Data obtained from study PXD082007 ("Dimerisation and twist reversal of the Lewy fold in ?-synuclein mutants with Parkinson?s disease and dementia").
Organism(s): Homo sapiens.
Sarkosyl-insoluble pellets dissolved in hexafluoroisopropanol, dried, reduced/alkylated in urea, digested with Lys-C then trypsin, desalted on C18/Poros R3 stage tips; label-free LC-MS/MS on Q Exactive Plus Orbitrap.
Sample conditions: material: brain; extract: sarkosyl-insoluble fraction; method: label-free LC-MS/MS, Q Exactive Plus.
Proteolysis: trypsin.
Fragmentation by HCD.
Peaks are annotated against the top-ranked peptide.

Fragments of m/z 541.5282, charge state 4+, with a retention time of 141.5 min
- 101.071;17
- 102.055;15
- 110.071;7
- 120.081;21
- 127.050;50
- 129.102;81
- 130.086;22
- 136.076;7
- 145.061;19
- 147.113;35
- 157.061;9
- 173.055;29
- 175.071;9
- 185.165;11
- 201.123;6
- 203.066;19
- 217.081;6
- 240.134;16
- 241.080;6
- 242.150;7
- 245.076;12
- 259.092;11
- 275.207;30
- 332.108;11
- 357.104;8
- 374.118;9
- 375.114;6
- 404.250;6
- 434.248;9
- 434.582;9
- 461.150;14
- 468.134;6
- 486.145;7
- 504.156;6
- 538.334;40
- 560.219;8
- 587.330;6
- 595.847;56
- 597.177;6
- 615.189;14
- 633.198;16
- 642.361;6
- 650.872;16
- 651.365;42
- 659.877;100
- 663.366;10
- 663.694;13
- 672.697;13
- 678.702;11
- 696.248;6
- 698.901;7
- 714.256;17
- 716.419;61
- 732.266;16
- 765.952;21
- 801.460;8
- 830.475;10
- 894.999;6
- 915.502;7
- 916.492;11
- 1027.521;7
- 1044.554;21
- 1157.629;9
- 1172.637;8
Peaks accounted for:
m/z 147.113: y1
m/z 275.207: y2
m/z 404.250: y3
m/z 538.334: y9^2+
m/z 595.847: y10^2+
m/z 659.877: y11^2+
m/z 716.419: y12^2+
m/z 765.952: y13^2+
m/z 830.475: y14^2+
m/z 894.999: y15^2+
m/z 173.055: b2
m/z 375.114: b4
m/z 504.156: b5
m/z 633.198: b6
m/z 732.266: b7
m/z 129.102: y1-18
m/z 130.086: y1-17
m/z 587.330: y10-17^2+
m/z 650.872: y11-18^2+
m/z 651.365: y11-17^2+
m/z 357.104: b4-18
m/z 486.145: b5-18
m/z 615.189: b6-18
m/z 714.256: b7-18
m/z 145.061: a2
m/z 175.071: internal DS-28
m/z 203.066: internal DS
m/z 217.081: internal DE-28
m/z 241.080: internal EE-18
m/z 242.150: internal IQ
m/z 245.076: internal DE
m/z 259.092: internal EE
m/z 332.108: internal SDE
m/z 374.118: internal DEE
m/z 461.150: internal SDEE
m/z 101.071: immonium Q
m/z 102.055: immonium E
m/z 120.081: immonium F
Leading candidate: GDSDEEVIQDGVRVFIEKK
Certainty: almost certain, 99%
Mods: none
Formula: C93H151N25O34
Explained intensity: 75%
Precursor neutral mass: 2162.084 Da
Order taken from the database: G1-D2, S3-D4, G11-I16